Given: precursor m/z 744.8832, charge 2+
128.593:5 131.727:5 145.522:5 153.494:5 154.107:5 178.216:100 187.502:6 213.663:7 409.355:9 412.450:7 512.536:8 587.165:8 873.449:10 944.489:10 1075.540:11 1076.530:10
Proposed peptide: VTAAAMAGNK(gg)STPR - possible
Measured neutral mass: 1487.752 Da
Peak identities:
128.593 5 ?
131.727 5 ?
145.522 5 ?
153.494 5 ?
154.107 5 ?
178.216 100 ?
187.502 6 ?
213.663 7 ?
409.355 9 ?
412.450 7 ?
512.536 8 ?
587.165 8 ?
873.449 10 y7
944.489 10 y8
1075.540 11 y9
1076.530 10 ?

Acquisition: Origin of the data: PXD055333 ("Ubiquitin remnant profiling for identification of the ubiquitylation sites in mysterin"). Species: Homo sapiens. The sample: strain: HEK293T; material: cells; extract: K-ε-GG ubiquitin remnant peptide enrichment. The enzyme used for digestion was trypsin. Precursors were fragmented using HCD; instrument: Orbitrap Fusion Lumos.